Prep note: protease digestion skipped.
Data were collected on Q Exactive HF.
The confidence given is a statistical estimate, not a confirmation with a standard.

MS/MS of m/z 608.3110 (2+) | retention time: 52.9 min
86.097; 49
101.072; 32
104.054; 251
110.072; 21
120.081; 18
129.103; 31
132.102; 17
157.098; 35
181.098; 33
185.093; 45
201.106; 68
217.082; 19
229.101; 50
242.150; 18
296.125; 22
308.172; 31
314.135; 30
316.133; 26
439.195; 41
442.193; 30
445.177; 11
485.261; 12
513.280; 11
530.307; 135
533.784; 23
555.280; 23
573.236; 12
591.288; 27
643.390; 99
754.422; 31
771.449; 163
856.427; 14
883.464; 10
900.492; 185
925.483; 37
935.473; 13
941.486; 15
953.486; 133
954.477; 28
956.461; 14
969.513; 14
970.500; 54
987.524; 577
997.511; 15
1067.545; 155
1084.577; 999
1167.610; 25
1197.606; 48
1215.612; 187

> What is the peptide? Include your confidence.
MPSEQIRNQL
Probability correct: 99%

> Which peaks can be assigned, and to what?
86.10 -> imm(L/I), 101.07 -> imm(Q), 104.05 -> imm(M), 132.10 -> y1, 157.10 -> internal-PS-CO, 185.09 -> internal-PS, 201.11 -> a2, 217.08 -> internal-SE, 229.10 -> b2, 242.15 -> y2-H2O, 296.13 -> internal-PSE-H2O, 314.14 -> internal-PSE, 316.13 -> b3, 442.19 -> internal-PSEQ, 445.18 -> b4, 485.26 -> y8-H2O++, 513.28 -> y4-NH3, 530.31 -> y4, 533.78 -> y9-H2O++, 555.28 -> internal-PSEQI, 573.24 -> b5, 643.39 -> y5, 754.42 -> y6-NH3, 771.45 -> y6, 883.46 -> y7-NH3, 900.49 -> y7, 956.46 -> b8, 969.51 -> y8-H2O, 970.50 -> y8-NH3, 987.52 -> y8, 1067.55 -> y9-NH3, 1084.58 -> y9, 1215.61 -> precursor